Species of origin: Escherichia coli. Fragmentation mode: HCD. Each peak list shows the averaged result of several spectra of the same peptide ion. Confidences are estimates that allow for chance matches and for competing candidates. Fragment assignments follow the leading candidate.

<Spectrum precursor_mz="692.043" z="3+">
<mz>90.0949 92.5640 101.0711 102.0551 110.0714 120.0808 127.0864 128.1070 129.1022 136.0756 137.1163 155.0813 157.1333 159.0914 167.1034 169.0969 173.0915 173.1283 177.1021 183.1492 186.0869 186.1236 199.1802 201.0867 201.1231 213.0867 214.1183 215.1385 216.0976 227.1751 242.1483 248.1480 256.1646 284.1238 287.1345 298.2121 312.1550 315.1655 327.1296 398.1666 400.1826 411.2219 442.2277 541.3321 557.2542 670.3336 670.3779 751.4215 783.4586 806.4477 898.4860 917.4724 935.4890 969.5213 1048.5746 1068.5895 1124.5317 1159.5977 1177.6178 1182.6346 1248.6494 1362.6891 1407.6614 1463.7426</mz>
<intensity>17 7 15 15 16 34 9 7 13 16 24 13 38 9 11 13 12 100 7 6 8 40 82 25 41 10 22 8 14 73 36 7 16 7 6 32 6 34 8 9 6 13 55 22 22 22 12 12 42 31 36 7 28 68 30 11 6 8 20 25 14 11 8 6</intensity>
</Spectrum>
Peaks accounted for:
  242.1483 y2
  442.2277 y4
  557.2542 y5
  670.3336 y6
  806.4477 y7
  935.4890 y8
  1048.5746 y9
  1177.6178 y10
  1248.6494 y11
  1362.6891 y12
  1463.7426 y13
  227.1751 b2
  298.2121 b3
  917.4724 y8-H2O
  1159.5977 y10-H2O
  199.1802 a2
  256.1646 int(ALA)
  287.1345 int(TNA)
  102.0551 E immonium
Putative peptide: ILALAETNAELEK(+8)LDAEGR(+10) (0.99)
Modifications: a heavy SILAC label on K13 and a heavy SILAC label on R19
Taxon: Escherichia coli
Order taken from the database: L4-E6, A16-E17, G18-R19